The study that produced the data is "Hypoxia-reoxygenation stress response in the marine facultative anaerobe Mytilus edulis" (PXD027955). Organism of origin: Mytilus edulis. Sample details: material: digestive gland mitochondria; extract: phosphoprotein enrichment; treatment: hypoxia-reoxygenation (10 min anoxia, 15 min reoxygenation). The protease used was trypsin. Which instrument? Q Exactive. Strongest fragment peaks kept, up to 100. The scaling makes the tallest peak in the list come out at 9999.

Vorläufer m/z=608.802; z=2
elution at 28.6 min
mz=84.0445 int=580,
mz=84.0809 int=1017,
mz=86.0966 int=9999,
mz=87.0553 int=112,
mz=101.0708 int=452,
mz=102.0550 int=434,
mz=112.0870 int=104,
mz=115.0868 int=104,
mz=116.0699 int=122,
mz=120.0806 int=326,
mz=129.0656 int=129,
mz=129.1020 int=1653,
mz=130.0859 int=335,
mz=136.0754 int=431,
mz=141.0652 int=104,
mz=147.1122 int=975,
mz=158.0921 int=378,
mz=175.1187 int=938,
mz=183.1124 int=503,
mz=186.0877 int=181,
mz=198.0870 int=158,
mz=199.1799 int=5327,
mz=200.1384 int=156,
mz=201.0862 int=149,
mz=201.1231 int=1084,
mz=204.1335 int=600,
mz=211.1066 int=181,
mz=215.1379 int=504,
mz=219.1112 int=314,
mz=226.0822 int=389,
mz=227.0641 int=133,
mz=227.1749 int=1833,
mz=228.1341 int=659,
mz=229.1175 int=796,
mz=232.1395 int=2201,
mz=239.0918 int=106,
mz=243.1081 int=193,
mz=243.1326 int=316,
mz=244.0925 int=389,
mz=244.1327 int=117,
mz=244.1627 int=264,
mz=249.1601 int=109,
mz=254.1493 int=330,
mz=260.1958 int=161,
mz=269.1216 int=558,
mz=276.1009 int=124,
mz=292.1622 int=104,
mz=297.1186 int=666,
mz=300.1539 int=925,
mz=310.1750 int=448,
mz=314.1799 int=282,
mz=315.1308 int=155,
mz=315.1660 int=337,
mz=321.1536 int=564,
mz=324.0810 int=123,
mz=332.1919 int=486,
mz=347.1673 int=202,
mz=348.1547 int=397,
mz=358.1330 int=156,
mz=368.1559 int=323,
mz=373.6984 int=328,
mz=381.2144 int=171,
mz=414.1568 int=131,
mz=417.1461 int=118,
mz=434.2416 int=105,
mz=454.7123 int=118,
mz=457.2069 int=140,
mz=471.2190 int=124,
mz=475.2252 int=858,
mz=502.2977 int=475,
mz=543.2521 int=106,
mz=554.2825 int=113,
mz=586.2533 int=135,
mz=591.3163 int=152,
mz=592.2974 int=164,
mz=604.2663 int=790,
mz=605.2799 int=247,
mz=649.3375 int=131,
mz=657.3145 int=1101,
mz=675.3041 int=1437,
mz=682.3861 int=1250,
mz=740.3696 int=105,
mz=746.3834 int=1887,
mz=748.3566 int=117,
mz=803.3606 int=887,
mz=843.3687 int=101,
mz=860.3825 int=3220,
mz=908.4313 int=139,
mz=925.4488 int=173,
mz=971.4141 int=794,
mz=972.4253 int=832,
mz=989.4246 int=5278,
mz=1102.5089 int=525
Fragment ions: y1 = 147.1122, y2 = 204.1335, y3 = 332.1919, y5 = 502.2977, y6 = 649.3375, y7 = 746.3834, y7(2+) = 373.6984, b2 = 228.1341, b4 = 471.2190, y1-H2O = 129.1020, y1-NH3 = 130.0859, y3-H2O = 314.1799, y3-NH3 = 315.1660, y7-CH4SO = 682.3861, y10-H2O(2+) = 543.2521, b2-NH3 = 211.1066, a2 = 200.1384, internal NQD = 358.1330, internal DPM[+15.9949]G = 417.1461, immonium Q-NH3 = 84.0445, immonium K-NH3 = 84.0809, immonium L/I = 86.0966, immonium N = 87.0553, immonium Q = 101.0708
Match: INQDPM[+15.9949]GIQGK, good
PTMs: oxidation on M6 | Intensity explained: 35% | Backbone bonds with an ion: 7 of 10 | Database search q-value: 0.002 | Residues the ladder does not order: I1-N2, Q3-D4, G7-I8